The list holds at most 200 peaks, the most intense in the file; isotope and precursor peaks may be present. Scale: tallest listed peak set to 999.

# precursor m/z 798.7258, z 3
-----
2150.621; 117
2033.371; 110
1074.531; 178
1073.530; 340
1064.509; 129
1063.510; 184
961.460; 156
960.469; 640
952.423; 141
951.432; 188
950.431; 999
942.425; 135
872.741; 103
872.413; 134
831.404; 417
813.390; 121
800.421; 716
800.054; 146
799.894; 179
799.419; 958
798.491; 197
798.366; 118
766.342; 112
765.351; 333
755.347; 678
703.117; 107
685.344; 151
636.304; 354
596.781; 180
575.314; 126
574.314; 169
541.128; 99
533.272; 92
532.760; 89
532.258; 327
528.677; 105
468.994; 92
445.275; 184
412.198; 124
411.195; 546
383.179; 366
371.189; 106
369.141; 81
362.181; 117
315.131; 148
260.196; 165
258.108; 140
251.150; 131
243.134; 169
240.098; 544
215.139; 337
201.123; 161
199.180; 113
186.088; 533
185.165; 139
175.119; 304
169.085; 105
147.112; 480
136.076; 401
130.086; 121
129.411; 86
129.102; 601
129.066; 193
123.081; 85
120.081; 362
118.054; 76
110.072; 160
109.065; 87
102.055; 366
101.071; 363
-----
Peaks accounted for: y1 +K 147.112, y2 +L 260.196, y4 +GQ 445.275, y5 +E 574.314, y7 +EQ 831.404, y8 +E 960.469, y9 +L 1073.530, b2 +HL 251.150, b5 +EQQ 636.304, b6 +E 765.351, b6^2 383.179, b8 +GQ 950.431, b9 +L 1063.510, b9^2 532.258, b10^2 +E 596.781, y1-H2O 129.102, y1-NH3 130.086, y6-NH3 685.344, b3-H2O 362.181, internal GQ 186.088, internal LE-CO 215.139, internal EQ-H2O 240.098, internal LE 243.134, internal EQ 258.108, internal QEG 315.131, internal LEQ 371.189, imm Q 101.071, imm E 102.055, imm H 110.072, b9^2 13C 532.760, y5 13C 575.314, b8 13C 951.432, b9 13C 1064.509, y9 13C 1074.531
Candidates, best first: {"HLEQQEGQLEQLEEQEGQLK isolated at M+1": "high, 90%"}
Chemical formula: C100H161N29O39
Monoisotopic mass: 2392.1506 Da
Protein match: Involucrin (IVL, P07476)
Position in protein: 325-344
Protein's organism: Homo sapiens
Observed mass: 2393.156 Da (M+1 peak)

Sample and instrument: Sample organism: Homo sapiens. Experimental condition: strain: primary erythroid progenitor (CFU-E) cells; material: whole cell lysate; clinical group: healthy donor; treatment: unstimulated, growth factor deprived; method: label-free LC-MS/MS, Q Exactive. Enzymatic digestion was performed using trypsin. Fragmentation by HCD.